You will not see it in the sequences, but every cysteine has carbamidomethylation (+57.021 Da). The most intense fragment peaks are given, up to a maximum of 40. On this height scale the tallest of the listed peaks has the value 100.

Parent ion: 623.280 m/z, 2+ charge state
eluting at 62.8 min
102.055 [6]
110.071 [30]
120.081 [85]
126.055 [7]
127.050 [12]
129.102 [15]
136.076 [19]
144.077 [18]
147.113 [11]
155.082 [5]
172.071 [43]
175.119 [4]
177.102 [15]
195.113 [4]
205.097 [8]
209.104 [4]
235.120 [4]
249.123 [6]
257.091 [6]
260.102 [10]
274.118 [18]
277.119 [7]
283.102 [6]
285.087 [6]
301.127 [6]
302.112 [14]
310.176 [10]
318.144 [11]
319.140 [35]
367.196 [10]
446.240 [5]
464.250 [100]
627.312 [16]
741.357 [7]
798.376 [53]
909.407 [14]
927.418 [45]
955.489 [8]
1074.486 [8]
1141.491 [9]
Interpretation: NGFEGNYPGYK
Confidence in the match: 0.99
Modified residues: none
Chemical formula: C57H76N14O18
Calculated monoisotopic mass: 1244.5462 Da
Identified fragments:
102.055 immonium E
120.081 immonium F
129.102 y(1)-H2O
136.076 immonium Y
144.077 a(2)
147.113 y(1)
155.082 internal-PG
172.071 b(2)
177.102 internal-GF-CO
205.097 internal-GF
249.123 internal-FE-CO
277.119 internal-FE
301.127 b(3)-H2O
302.112 b(3)-NH3
310.176 y(2)
318.144 internal-YPG
319.140 b(3)
367.196 y(3)
446.240 y(4)-H2O
464.250 y(4)
627.312 y(5)
741.357 y(6)
798.376 y(7)
909.407 y(8)-H2O
927.418 y(8)
1074.486 y(9)

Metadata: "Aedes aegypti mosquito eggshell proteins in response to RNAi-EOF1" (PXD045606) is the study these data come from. Organism: Aedes aegypti aegypti. Experimental condition: material: eggshell from mature ovarian follicles; extract: 6 M guanidine hydrochloride extraction, gel band; time: 4 days after blood meal. Enzyme: trypsin. The mass spectrometer used for acquisition was Q Exactive Plus.